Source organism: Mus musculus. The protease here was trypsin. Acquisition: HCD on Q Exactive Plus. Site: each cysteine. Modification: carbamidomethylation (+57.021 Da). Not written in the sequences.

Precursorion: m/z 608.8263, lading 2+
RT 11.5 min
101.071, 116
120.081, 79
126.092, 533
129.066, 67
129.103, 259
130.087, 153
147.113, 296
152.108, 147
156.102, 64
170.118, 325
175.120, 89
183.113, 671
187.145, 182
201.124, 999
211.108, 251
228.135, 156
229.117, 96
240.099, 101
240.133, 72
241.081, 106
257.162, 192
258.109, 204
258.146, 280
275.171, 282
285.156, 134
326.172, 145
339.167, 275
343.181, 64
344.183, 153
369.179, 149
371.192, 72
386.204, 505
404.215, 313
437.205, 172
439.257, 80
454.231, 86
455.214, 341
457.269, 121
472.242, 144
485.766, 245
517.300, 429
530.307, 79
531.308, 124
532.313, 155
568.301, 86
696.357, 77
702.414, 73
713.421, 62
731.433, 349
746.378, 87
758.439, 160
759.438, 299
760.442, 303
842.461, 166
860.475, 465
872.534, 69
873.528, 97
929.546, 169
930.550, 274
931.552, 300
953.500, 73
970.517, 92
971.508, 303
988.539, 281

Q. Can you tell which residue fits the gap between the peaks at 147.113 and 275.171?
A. A difference of 128.058 is observed; it matches glutamine (Q), residue mass 128.059.

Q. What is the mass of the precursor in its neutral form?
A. With 1.00728 as the proton mass, (m/z − 1.00728) × 2 = 1215.638 Da.

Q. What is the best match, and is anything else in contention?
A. EVQEK(+86.04)IEQK
Probability correct: 90%
Alternative assignments: none found

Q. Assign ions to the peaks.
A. 101.071: immonium Q, 129.103: y1-H2O, 130.087: y1-NH3, 147.113: y1, 201.124: a2, 211.108: b2-H2O, 228.135: int VQ, 229.117: b2, 240.099: int QE-H2O, 257.162: y2-H2O, 258.109: int QE, 258.146: y2-NH3, 275.171: y2, 326.172: int EK(+86.04)-H2O, 339.167: b3-H2O, 344.183: int EK(+86.04), 371.192: int IEQ, 386.204: y3-H2O, 404.215: y3, 439.257: int EK(+86.04)I-H2O, 454.231: int QEK(+86.04)-H2O, 457.269: int EK(+86.04)I, 472.242: int QEK(+86.04), 485.766: y7-H2O++, 517.300: y4, 713.421: y5-H2O, 731.433: y5, 842.461: y6-H2O, 860.475: y6, 970.517: y7-H2O, 971.508: y7-NH3, 988.539: y7

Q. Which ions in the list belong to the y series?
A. y1, y2, y3, y4, y5, y6 and y7.

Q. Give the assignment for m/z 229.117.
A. m/z 229.117 is b2: the first 2 residues (EV), charge 1+.